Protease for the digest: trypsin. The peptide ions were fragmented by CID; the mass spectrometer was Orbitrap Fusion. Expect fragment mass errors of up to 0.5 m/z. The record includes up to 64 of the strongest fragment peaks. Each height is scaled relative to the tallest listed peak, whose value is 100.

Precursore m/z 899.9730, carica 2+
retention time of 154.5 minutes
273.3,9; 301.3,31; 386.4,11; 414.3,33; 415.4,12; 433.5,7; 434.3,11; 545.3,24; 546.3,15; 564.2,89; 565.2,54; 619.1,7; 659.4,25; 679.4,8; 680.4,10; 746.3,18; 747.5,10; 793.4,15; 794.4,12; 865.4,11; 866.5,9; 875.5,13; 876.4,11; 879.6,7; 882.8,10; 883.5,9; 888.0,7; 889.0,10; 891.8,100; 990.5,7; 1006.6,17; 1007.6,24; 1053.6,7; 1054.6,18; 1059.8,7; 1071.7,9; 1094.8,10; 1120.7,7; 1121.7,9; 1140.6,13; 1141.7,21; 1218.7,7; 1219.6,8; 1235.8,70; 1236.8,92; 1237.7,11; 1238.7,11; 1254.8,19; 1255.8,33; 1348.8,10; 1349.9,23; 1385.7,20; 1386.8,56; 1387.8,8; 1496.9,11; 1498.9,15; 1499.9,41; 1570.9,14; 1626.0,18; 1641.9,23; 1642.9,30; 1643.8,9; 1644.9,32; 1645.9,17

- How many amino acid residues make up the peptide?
  A total of 13 residues.

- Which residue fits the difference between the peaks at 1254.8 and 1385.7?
  Between the peaks lies a gap of 130.9, matching methionine (M), for which the residue mass is 131.0.

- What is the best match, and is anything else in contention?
  (tmt)-AIMNSFINDIFER
Confidence: 0.99

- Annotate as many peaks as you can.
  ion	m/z
a(1)	273.3
b(1)	301.3
a(2)	386.4
b(2)	414.3
b(2) 13C	415.4
y(3)-18	433.5
y(3)-17	434.3
b(3)	545.3
y(4)	564.2
y(10)-18^2+	619.1
b(4)	659.4
y(5)	679.4
b(5)	746.3
b(5) 13C	747.5
y(6)	793.4
b(6)-18	875.5
prec-17^2+	891.8
b(7)	1006.6
y(8)	1053.6
b(8)	1120.7
y(9)	1140.6
b(9)-17	1218.7
b(9)	1235.8
y(10)	1254.8
b(10)	1348.8
y(11)	1385.7
y(12)	1498.9

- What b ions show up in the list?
  b1, b2, b3, b4, b5, b7, b8, b9 and b10.

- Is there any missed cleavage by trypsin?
  There are none.

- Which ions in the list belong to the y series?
  y4, y5, y6, y8, y9, y10, y11 and y12.

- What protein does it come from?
  Histone H2B (PAPYR_3997, A0ABQ8UJD0), residues 62 to 74.